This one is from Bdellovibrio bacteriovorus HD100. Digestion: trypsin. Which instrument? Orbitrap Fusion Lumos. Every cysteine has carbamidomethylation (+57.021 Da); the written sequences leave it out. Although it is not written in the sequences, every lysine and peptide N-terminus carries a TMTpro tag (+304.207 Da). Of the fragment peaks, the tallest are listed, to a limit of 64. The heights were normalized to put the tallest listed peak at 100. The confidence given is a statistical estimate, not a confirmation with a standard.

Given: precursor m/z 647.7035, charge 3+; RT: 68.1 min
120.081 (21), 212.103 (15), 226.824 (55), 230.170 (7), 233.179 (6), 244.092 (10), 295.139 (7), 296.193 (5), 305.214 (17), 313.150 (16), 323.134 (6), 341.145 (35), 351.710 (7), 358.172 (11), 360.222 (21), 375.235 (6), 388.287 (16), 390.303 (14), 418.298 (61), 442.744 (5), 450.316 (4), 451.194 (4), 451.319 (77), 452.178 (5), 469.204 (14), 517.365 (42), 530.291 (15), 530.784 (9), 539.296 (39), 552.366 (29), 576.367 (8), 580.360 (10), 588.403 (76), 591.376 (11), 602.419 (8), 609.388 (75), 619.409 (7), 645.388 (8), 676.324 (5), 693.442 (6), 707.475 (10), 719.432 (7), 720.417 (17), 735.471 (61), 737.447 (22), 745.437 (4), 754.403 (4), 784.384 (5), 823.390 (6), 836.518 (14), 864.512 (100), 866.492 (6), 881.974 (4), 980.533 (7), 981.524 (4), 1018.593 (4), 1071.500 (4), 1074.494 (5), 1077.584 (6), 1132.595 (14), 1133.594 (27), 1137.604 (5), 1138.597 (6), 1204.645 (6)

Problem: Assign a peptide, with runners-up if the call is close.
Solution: IVAFEPGGEQGTK [high]

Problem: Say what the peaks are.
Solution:
ion	m/z
F immonium	120.081
PGG internal	212.103
GGE internal	244.092
y3-H2O(2+)	296.193
tag ion	305.214
EPGG internal	341.145
y4-H2O(2+)	360.222
a1	390.303
b1	418.298
y1	451.319
PGGEQ internal	469.204
b2	517.365
y8-H2O(2+)	530.291
y8-NH3(2+)	530.784
y8(2+)	539.296
y2	552.366
b3	588.403
y3-H2O	591.376
y3	609.388
a4	707.475
y4-H2O	719.432
y4-NH3	720.417
b4	735.471
y4	737.447
a5	836.518
b5	864.512
y5	866.492
y7	980.533
b7	1018.593
y8	1077.584
b9	1204.645

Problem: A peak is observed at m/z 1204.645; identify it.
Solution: The ion b9 gives the peak at m/z 1204.645; it corresponds to the first 9 residues (IVAFEPGGE), charge 1+.

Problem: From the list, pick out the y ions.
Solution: y1, y2, y3, y4, y5, y7 and y8.

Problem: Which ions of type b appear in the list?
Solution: b1, b2, b3, b4, b5, b7 and b9.